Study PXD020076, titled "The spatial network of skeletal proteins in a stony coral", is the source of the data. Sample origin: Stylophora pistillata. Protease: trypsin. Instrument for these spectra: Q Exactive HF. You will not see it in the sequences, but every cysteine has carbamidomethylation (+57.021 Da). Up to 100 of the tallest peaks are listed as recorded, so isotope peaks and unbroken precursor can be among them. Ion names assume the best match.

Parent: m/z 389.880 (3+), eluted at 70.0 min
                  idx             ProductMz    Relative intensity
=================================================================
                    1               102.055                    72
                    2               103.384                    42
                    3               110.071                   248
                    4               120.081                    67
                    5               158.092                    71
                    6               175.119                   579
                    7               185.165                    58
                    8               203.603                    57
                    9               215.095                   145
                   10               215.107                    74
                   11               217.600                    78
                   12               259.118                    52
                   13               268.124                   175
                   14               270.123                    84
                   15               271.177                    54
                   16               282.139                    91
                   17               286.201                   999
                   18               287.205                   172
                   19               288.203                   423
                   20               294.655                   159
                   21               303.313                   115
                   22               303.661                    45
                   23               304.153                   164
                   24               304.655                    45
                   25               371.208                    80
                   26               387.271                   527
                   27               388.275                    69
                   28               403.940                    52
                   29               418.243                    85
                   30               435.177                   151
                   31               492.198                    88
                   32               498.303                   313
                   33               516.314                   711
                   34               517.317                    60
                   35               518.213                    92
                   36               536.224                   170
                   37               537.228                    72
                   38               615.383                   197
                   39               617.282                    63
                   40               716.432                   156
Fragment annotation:
ion	m/z
y1	175.119
y2	288.203
y3	387.271
y4	516.314
y5	615.383
y6	716.432
y1-17	158.092
y2-17	271.177
y4-18	498.303
y7-18^2	418.243
b3-17	435.177
b3-18^2	217.600
b4-17	536.224
b4-18^2	268.124
immonium E	102.055
immonium H	110.071
y3 13C	388.275
y4 13C	517.317
b4-17 13C	537.228
Peptide: QWHTVEVIR (prob. 99%)
Mods: none
Elemental formula: C53H82N16O14
Calculated mass: 1166.6196 Da
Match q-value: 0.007
Residues the ladder does not order: Q1-H3